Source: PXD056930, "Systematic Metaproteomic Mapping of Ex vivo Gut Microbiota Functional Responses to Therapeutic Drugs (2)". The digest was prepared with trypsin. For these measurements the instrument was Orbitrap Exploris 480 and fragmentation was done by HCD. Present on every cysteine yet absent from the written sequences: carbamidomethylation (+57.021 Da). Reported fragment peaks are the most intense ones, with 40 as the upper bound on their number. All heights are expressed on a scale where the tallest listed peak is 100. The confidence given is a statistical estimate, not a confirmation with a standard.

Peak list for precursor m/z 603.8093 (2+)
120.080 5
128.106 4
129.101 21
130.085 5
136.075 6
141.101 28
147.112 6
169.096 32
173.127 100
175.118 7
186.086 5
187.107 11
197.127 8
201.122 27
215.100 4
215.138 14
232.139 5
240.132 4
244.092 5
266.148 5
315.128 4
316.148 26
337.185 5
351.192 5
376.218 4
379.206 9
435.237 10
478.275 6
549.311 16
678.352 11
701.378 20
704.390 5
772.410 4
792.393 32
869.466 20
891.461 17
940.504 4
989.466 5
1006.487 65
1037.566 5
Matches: {"TVDVNEAVFGR": "confident, 99%"}
Molecular formula: C52H83N15O18
Precursor error: -0.0 ppm
Bond coverage: 9 of 10
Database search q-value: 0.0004
Precursor neutral mass: 1205.604 Da
Stretches of unproven order: T1-V2
Fragment assignments: 175.118 = y1; 232.139 = y2; 379.206 = y3; 478.275 = y4; 549.311 = y5; 678.352 = y6; 792.393 = y7; 891.461 = y8; 1006.487 = y9; 201.122 = b2; 316.148 = b3; 989.466 = y9-NH3; 173.127 = a2; 187.107 = VD-CO internal; 215.100 = VD internal; 244.092 = NE internal; 315.128 = NEA internal; 120.080 = imm(F)